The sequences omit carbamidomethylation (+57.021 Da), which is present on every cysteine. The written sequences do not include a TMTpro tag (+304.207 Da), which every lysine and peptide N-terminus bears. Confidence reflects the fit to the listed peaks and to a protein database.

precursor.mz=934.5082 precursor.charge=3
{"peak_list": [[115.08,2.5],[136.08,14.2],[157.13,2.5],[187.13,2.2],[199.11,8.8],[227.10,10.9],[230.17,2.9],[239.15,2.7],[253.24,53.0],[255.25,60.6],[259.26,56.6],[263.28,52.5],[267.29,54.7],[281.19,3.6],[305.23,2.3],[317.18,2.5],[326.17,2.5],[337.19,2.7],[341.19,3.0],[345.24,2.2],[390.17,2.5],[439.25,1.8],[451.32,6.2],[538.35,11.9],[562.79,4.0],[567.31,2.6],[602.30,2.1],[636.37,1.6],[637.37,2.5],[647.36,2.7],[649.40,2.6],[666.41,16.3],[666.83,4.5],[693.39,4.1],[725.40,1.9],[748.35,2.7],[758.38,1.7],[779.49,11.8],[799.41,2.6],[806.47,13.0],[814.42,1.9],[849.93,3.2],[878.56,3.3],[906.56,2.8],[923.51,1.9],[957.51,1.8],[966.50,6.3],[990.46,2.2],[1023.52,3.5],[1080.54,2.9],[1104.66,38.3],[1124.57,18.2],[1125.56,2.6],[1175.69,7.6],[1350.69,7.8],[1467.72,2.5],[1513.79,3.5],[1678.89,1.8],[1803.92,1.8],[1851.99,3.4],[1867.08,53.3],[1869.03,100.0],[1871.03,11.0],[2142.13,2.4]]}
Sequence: TWTLCGTPEYLAPEVIQSK, probability 99%
Mods: only the fixed ones; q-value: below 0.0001; Stretches of unproven order: T1-T3, P8-L11, P13-E14
Fragment annotation: y1 451.32, y2 538.35, y3 666.41, y4 779.49, y5 878.56, y7 1104.66, y8 1175.69, b3 693.39, b4 806.47, b5 966.50, b6 1023.52, b7 1124.57, PEV internal 326.17, PEY internal 390.17, PEVIQ internal 567.31, imm(Y) 136.08

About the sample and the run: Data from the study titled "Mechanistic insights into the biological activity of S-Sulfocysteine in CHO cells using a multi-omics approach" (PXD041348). The specimen is from Cricetulus griseus. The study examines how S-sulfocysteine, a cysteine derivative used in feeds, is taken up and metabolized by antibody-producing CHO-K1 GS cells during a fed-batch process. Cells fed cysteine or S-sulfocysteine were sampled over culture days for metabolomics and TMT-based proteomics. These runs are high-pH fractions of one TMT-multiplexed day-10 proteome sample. Cell pellets lysed in RIPA, reduced/alkylated, on-bead trypsin digestion (KingFisher), TMTpro 16plex labeling, mixed, high-pH reversed-phase fractionation; nanoLC on Aurora C18 column with timsTOF Pro in DDA-PASEF positive mode. Conditions of this sample: run type: fraction series; strain: CHO-K1 GS; material: cells; extract: tryptic peptides, high pH reversed-phase fraction; fraction: fraction 3. Proteins were cut into peptides with trypsin. Analysis was carried out on timsTOF Pro.